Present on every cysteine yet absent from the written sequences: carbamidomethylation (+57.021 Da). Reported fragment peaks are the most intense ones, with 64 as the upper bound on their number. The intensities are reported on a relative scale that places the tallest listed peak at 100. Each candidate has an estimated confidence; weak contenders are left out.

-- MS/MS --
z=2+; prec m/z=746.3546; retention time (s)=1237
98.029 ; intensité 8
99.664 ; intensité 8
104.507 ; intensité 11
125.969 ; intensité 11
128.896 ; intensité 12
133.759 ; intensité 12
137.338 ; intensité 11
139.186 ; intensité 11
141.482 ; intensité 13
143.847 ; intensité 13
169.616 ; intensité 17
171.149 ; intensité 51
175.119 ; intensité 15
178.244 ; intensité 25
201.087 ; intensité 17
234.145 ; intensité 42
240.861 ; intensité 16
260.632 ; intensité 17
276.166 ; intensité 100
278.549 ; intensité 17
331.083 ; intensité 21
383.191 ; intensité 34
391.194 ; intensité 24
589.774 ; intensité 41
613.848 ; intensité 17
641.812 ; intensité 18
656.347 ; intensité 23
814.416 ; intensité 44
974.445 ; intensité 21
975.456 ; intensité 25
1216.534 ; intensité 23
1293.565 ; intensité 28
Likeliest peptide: VVDGFCGTHKDTR (almost certain)
Modified residues: only the fixed ones | Formula: C62H98N20O21S | Monoisotopic mass: 1490.6936 Da | Bonds covered: 8 of 12 | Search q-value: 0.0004 | Protein match: Phosphoenolpyruvate carboxykinase (ATP) (pckA, A0A2D3L7E1) | Organism: Prevotella intermedia | Precursor neutral mass: 1490.695 Da | Cleavage: one end was not made by the enzyme
Ion assignments:
175.119: y1+
276.166: y2+
391.194: y3+
656.347: y5+
814.416: y7+
974.445: y8+
589.774: y10++
1293.565: y11+
1216.534: b11+
171.149: a2+
975.456: y8+ isotope

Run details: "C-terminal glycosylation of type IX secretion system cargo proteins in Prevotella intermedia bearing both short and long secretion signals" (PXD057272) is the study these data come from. Sample species: Prevotella intermedia ATCC 25611 = DSM 20706. The sample: strain: ATCC 25611; medium: brain-heart infusion and tryptic soy broth with hemin, vitamin K and cysteine; time: 24 h growth. Protease used: trypsin. Mass spectrometer: Orbitrap Fusion Lumos.